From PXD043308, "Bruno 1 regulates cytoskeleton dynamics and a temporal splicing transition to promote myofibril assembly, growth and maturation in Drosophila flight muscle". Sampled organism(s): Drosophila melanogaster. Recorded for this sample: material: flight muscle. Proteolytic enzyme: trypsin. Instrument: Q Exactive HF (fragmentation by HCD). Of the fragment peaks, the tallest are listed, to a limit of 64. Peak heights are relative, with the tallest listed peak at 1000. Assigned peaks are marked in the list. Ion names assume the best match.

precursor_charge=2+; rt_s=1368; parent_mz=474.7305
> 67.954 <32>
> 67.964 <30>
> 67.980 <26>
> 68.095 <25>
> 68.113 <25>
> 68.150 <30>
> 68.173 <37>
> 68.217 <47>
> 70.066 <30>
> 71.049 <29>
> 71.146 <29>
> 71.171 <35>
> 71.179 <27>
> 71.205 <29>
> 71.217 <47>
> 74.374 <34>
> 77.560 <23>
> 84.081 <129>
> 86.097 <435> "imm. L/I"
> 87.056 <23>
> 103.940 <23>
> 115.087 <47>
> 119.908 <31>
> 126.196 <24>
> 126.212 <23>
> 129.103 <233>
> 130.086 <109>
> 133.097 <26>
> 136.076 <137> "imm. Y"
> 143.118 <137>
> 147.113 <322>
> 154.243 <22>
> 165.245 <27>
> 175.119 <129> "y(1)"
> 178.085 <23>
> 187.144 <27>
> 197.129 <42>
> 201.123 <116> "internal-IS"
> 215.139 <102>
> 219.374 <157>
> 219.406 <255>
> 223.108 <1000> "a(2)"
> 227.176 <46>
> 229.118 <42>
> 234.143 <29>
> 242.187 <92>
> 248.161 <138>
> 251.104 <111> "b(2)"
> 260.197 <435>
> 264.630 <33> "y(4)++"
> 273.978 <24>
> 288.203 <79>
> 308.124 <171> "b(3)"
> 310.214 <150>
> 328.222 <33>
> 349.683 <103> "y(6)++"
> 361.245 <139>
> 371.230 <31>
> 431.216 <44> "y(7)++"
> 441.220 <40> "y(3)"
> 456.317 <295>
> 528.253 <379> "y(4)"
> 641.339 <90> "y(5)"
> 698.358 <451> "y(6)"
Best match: SYGISHER
Chance of being right: 0.99
Modified residues: none; Molecular formula: C40H61N13O14; Mass error: +0.4 ppm; Intensity explained: 46%; Backbone bonds with an ion: 6 of 7; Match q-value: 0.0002; Neutral mass: 947.446 Da; Stretches of unproven order: H6-E7